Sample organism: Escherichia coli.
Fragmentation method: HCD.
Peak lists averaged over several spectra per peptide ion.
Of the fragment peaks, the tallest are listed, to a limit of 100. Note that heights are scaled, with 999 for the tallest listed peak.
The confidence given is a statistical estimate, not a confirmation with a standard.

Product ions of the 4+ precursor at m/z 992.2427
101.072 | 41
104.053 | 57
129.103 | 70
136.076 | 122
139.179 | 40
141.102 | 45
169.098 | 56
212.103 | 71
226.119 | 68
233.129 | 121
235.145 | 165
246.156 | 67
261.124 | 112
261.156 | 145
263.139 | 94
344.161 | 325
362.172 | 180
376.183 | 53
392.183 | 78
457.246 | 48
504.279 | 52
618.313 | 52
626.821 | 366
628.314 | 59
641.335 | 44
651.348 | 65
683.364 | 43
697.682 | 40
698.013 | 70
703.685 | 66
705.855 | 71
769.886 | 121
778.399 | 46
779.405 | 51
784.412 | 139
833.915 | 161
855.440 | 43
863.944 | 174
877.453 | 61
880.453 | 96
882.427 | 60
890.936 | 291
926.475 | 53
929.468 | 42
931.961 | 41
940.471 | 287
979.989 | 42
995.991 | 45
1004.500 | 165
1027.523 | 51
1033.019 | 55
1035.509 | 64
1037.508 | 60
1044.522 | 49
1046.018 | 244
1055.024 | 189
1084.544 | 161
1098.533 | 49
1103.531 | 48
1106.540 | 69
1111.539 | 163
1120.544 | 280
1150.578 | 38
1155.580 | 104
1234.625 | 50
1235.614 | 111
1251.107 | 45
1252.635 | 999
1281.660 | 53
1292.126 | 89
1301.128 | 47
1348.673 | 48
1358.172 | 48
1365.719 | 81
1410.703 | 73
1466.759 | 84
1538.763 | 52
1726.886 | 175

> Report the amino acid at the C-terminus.
Lysine, symbol K.

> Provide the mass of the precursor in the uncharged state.
The neutral mass is 3964.942 Da, from (m/z − 1.00728) × 4.

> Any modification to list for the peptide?
No modification to report.

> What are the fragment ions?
[(261.156, "y2 +NK"), (376.183, "y3 +D"), (504.279, "y4 +K"), (651.348, "y5 +F"), (779.405, "y6 +Q"), (880.453, "y7 +T"), (1027.523, "y8 +F"), (1084.544, "y9 +G"), (1155.580, "y10 +A"), (1252.635, "y11 +P"), (626.821, "y11^2"), (1365.719, "y12 +L"), (683.364, "y12^2"), (1466.759, "y13 +T"), (1726.886, "y15 +PY"), (863.944, "y15^2"), (929.468, "y16^2 +M"), (979.989, "y17^2 +T"), (1150.578, "y20^2 +NVQ"), (263.139, "b2 +YV"), (392.183, "b3 +E"), (628.314, "b5 +VH"), (784.412, "b6 +R"), (1281.660, "b11"), (641.335, "b11^2"), (1410.703, "b12 +E"), (705.855, "b12^2"), (1538.763, "b13 +Q"), (769.886, "b13^2"), (833.915, "b14^2 +Q"), (890.936, "b15^2 +N"), (940.471, "b16^2 +V"), (1004.500, "b17^2 +Q"), (1055.024, "b18^2 +T"), (703.685, "b18^3"), (1120.544, "b19^2 +M"), (1301.128, "b22^2 +PYT"), (129.103, "y1-H2O"), (1234.625, "y11-H2O"), (1235.614, "y11-NH3"), (618.313, "y11-NH3^2"), (855.440, "y15-NH3^2"), (1035.509, "y18-NH3^2"), (882.427, "b15-NH3^2"), (931.961, "b16-NH3^2"), (995.991, "b17-NH3^2"), (1046.018, "b18-H2O^2"), (1111.539, "b19-H2O^2"), (1292.126, "b22-H2O^2"), (235.145, "a2"), (141.102, "internal PA-CO"), (169.098, "internal PA"), (226.119, "internal PAG"), (233.129, "internal PY-CO"), (261.124, "internal PY"), (344.161, "internal PYT-H2O"), (362.172, "internal PYT"), (101.072, "imm. Q"), (104.053, "imm. M"), (136.076, "imm. Y")]

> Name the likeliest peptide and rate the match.
1. YVEVHRPLSAEEQQNVQTMPYTLPAGFTQFKDNK (almost certain)